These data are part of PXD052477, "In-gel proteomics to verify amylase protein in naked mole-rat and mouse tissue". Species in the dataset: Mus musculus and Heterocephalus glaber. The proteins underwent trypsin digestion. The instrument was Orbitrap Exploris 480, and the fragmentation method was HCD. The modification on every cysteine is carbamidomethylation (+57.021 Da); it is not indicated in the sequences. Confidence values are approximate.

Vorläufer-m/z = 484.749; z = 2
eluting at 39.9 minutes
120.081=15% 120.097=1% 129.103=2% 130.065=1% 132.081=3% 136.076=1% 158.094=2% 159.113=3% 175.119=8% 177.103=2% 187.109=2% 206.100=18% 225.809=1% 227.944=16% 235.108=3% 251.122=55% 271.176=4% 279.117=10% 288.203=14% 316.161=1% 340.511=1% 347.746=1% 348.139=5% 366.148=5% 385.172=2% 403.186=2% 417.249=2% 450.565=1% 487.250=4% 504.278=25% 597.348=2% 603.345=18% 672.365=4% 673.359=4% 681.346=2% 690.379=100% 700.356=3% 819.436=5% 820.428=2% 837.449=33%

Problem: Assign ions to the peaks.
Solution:
690.379  y6
251.122  a2
837.449  y7
504.278  y4
603.345  y5
120.081  imm F
288.203  y2
279.117  b2
175.119  y1
819.436  y7-H2O
366.148  b3
348.139  b3-H2O
487.250  y4-NH3
673.359  y6-NH3
271.176  y2-NH3
672.365  y6-H2O
159.113  internal SV-CO
235.108  internal FS
187.109  internal SV
417.249  y3
820.428  y7-NH3
158.094  y1-NH3

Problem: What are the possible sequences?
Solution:
  MFSVSELR [99%]